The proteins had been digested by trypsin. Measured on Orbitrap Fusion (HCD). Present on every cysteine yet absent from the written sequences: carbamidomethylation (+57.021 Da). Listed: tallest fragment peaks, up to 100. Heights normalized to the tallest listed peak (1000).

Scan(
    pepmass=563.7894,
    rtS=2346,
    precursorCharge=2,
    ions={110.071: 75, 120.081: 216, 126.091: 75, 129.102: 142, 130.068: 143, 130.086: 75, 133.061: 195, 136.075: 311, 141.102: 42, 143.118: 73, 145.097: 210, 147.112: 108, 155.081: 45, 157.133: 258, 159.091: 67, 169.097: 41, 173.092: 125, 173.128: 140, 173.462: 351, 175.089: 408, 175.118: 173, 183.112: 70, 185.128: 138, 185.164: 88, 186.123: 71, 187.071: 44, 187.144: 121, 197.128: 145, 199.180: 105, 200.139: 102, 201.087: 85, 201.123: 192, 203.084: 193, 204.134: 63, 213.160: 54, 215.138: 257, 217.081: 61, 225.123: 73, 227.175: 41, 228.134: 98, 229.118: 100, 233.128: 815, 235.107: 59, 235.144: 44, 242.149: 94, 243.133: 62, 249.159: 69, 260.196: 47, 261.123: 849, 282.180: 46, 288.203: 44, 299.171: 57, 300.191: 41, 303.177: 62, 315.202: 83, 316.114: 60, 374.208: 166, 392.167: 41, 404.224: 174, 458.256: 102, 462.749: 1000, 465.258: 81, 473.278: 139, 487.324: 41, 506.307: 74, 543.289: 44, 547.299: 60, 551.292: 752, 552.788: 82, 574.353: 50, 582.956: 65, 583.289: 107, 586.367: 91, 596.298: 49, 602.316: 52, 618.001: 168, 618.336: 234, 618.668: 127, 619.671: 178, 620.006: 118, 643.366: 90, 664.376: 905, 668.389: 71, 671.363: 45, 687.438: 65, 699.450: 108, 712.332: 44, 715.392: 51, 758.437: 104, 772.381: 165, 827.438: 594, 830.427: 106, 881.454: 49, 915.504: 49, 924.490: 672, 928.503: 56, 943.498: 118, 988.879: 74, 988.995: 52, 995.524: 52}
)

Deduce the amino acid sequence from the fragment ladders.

The precursor is at m/z 563.7894, its charge is 2+, and its neutral mass is 1125.564 Da.

y ions in order from the C-terminus, measured from water plus a proton (19.018):
y1 175.118: +156.100 = R
y2 303.177: +128.059 = Q
y3 404.224: +101.047 = T
y4 551.292: +147.068 = F
y5 664.376: +113.084 = L/I
y6 827.438: +163.062 = Y
y7 924.490: +97.052 = P
y8 995.524: +71.034 = A
Last y -> MH+ (whole peptide): 131.05 = M

The matched peptide reads MAPYIFTQR and has a calculated mass of 1125.564 Da. The steps do not tell L from I, so the letters chosen there are not shown by the ladders.

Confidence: 99%
Fragment ions:
- 120.08: immonium F
- 136.08: immonium Y
- 175.09: a2
- 175.12: y1
- 203.08: b2
- 303.18: y2
- 374.21: internal PYI
- 404.22: y3
- 462.75: y7 2+
- 551.29: y4
- 664.38: y5
- 827.44: y6
- 924.49: y7
- 995.52: y8